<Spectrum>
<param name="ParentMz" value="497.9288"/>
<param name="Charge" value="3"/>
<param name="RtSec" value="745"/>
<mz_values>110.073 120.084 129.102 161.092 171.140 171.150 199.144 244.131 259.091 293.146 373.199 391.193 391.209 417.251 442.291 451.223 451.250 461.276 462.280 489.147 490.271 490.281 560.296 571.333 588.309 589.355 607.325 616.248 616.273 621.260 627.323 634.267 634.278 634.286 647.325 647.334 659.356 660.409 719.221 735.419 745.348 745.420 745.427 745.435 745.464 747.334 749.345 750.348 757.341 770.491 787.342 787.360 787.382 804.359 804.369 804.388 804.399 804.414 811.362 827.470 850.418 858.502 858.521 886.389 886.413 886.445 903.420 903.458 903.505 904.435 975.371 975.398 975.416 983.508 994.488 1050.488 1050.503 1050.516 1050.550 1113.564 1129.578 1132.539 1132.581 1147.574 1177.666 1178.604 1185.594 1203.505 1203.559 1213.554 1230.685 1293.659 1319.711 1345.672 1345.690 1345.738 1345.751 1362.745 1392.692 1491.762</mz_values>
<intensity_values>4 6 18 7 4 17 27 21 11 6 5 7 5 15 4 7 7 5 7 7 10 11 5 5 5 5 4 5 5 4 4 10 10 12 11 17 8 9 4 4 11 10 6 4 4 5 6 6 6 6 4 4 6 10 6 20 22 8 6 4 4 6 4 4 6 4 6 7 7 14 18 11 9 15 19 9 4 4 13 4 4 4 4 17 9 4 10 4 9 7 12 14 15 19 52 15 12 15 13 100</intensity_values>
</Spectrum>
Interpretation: VVDKFVGIKDEDQ, 0.99
Chemical formula: C66H106N16O23; Calculated monoisotopic mass: 1490.7617 Da; Precursor mass error: +1.9 ppm; Bonds covered: 10 of 12; Order not fixed by the main ion series: K9-E11
Peak identities:
m/z 171.150: a2
m/z 199.144: b2
m/z 391.193: DKF internal
m/z 417.251: FVGI internal
m/z 489.147: y4-NH3
m/z 490.271: VDKF internal
m/z 571.333: b5-H2O
m/z 589.355: b5
m/z 607.325: b11-NH3²⁺
m/z 616.248: y5-H2O
m/z 634.267: y5
m/z 647.325: y11²⁺
m/z 745.427: b7
m/z 747.334: y6
m/z 787.342: y7-NH3
m/z 804.369: y7
m/z 858.502: b8
m/z 886.413: y8-NH3
m/z 903.458: y8
m/z 1050.516: y9
m/z 1178.604: y10
m/z 1230.685: b11
m/z 1293.659: y11
m/z 1345.690: b12
m/z 1392.692: y12
m/z 1491.762: p

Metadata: Derived from Homo sapiens. The sample: run type: fraction series; strain: IHW09063; material: HLA-homozygous B lymphoblastoid cells; medium: RPMI with 15% fetal bovine serum and sodium pyruvate; extract: HLA-DQ-bound peptides (SPVL3 antibody affinity eluate); fraction: RP-HPLC fraction 18. No protease was added before measurement. Recorded on TripleTOF 5600.